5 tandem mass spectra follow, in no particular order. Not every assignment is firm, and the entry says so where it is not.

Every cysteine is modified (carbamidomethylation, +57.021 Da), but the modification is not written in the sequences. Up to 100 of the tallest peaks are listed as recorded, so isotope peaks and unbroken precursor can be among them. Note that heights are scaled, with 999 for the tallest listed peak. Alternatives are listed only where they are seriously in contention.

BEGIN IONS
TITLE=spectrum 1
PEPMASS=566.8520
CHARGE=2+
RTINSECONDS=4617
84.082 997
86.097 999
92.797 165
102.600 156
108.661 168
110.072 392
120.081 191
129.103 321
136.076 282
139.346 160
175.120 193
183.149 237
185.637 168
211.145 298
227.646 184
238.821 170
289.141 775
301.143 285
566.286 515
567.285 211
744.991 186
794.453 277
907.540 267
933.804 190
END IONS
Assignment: KPLILVYMR 90%
Fragment annotation: 175.12 y1, 794.45 y6, 907.54 y7, 84.08 imm(K-17), 86.10 imm(L/I), 136.08 imm(Y)

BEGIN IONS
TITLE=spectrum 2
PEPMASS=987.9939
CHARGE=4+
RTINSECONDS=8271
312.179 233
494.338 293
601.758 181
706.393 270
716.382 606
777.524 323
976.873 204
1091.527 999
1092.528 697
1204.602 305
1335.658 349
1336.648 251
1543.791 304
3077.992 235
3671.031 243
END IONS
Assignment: NAPVLLALLGIWYINCFGCETHAMLPYDQYLHR 60%
Fragment annotation: 312.18 y2, 716.38 y5, 1091.53 y8, 1204.60 y9, 1335.66 y10, 494.34 internal-PVLLA, 1092.53 y8 M+1

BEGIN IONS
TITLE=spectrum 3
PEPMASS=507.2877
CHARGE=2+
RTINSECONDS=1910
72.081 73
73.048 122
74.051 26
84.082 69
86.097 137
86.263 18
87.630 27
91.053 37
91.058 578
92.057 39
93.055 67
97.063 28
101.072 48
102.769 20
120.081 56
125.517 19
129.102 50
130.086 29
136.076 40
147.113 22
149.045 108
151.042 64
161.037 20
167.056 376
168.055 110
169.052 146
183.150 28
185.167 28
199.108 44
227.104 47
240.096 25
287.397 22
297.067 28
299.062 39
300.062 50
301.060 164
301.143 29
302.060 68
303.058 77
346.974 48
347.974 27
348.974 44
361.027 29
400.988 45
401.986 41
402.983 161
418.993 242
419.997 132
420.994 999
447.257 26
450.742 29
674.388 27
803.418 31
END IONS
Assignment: LPEVQQATK 90%
Fragment annotation: 147.11 y1, 447.26 y4, 674.39 y6, 803.42 y7, 450.74 y8^2, 129.10 y1-18, 130.09 y1-17, 183.15 a2, 72.08 imm(V), 84.08 imm(K-17), 86.10 imm(L/I), 101.07 imm(Q)

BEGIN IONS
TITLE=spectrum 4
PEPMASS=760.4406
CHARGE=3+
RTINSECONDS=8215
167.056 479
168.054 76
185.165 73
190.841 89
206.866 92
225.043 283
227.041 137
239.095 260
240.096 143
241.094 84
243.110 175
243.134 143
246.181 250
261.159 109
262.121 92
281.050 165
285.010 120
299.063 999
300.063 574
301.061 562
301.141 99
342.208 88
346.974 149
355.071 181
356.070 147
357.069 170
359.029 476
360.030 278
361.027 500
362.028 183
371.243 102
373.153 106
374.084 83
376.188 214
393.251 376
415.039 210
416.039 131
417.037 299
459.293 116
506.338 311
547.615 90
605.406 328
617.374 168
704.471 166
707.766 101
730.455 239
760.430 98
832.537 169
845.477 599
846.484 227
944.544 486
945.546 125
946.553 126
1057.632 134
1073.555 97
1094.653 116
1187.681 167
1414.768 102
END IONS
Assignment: KLFDLLDVLEFNQVVIFVK 99%
Fragment annotation: 246.18 y2, 393.25 y3, 506.34 y4, 605.41 y5, 704.47 y6, 832.54 y7, 617.37 b5, 730.46 b6, 845.48 b7, 944.54 b8, 1057.63 b9, 371.24 b3-18, 376.19 internal-LFD, 846.48 b7 M+1, 945.55 b8 M+1, 946.55 b8 M+2

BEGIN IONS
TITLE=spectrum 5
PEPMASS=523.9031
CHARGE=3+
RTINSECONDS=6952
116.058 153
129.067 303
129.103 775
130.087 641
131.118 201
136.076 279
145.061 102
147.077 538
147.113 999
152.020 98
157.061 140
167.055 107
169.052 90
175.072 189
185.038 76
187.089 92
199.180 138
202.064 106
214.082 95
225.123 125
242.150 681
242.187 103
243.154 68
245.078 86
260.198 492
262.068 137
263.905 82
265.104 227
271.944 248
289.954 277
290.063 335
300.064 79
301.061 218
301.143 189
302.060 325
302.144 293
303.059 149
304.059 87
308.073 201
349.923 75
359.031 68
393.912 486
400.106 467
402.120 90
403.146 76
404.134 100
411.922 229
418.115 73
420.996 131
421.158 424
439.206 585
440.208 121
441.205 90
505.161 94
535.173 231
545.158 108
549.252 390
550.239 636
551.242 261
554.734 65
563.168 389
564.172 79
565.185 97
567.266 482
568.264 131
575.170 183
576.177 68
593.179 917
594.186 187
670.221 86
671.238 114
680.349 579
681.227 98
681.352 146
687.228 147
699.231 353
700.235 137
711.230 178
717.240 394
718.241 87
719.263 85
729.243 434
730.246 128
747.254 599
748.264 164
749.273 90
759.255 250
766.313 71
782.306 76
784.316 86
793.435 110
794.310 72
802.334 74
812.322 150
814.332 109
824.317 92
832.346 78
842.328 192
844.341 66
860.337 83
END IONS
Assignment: unassigned

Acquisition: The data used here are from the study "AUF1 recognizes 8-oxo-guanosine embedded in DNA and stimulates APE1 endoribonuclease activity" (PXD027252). Species of origin: Homo sapiens. Protein digestion was performed with trypsin. Spectra from Q Exactive, fragmentation method HCD.